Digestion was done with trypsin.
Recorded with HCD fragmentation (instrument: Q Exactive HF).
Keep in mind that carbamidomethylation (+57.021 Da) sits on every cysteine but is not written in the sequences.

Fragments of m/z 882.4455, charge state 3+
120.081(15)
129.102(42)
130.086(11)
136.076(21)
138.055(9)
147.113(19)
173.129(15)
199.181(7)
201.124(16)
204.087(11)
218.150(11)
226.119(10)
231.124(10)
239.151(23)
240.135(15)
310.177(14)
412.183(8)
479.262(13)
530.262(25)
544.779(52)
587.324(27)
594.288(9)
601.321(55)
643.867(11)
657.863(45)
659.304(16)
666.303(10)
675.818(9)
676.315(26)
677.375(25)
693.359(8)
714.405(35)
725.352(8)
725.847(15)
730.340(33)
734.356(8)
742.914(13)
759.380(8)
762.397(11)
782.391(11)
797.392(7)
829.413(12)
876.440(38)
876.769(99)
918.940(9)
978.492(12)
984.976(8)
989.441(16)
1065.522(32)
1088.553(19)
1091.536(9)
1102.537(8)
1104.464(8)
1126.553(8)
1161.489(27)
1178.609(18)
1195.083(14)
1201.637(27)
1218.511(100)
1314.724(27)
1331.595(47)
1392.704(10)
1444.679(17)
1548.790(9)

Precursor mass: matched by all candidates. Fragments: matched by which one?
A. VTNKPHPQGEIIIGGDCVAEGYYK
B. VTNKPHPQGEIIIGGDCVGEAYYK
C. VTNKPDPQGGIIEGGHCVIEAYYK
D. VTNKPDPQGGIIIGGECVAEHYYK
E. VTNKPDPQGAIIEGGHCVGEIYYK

Candidate A: VTNKPHPQGEIIIGGDCVAEGYYK. Ion matches (b and y): 24 for A, 22 for B, 3 for C, 3 for D and 3 for E.

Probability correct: 99%
Interpreted peaks: 1218.511 is y11+, 876.769 is prec-NH3+++, 601.321 is b11++, 544.779 is b10++, 1331.595 is y12+, 657.863 is b12++, 129.102 is y1-H2O+, 876.440 is prec-H2O+++, 714.405 is b13++, 730.340 is y6+, 1314.724 is b12+, 1161.489 is y10+, 1201.637 is b11+, 677.375 is b6+, 530.262 is y4+, 136.076 is imm Y, 147.113 is y1+, 1088.553 is b10+, 1444.679 is y13+, 659.304 is y5+, 201.124 is b2+, 989.441 is y8+, 173.129 is a2+, 310.177 is y2+, 742.914 is b14++, 829.413 is y7+, 130.086 is y1-NH3+, 666.303 is y12++, 226.119 is internal-PQ, 412.183 is internal-PQGE, 1104.464 is y9+, 984.976 is y18++